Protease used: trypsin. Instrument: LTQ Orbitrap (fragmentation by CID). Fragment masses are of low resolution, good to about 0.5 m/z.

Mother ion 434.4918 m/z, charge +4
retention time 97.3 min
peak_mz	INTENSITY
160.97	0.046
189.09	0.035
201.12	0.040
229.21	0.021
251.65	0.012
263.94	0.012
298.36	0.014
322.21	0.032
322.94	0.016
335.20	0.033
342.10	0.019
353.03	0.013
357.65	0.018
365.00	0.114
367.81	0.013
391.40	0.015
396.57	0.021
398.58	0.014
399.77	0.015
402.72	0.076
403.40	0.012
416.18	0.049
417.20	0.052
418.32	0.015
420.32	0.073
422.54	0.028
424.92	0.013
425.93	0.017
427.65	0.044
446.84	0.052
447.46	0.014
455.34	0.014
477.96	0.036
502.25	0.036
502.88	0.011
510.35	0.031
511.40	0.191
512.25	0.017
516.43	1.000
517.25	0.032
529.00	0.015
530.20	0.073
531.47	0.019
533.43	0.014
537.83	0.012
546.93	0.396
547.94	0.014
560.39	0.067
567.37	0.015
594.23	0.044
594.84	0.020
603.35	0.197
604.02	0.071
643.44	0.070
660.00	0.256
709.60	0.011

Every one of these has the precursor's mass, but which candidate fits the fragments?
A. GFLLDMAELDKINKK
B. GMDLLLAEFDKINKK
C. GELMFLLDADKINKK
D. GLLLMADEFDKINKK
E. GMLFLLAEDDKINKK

It is B, GMDLLLAEFDKINKK. The b and y ion matches total 7 for A, 17 for B, 5 for C, 9 for D and 8 for E.

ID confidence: 0.99
Fragment assignments: {"b2": 189.09, "y9(3+)": 365.00, "b4": 417.20, "b4 M+1": 418.32, "y7(2+)": 446.84, "y8(2+)": 511.40, "y13(3+)": 516.43, "b5": 530.20, "y9(2+)": 546.93, "y10(2+)": 603.35, "b6": 643.44, "y11(2+)": 660.00}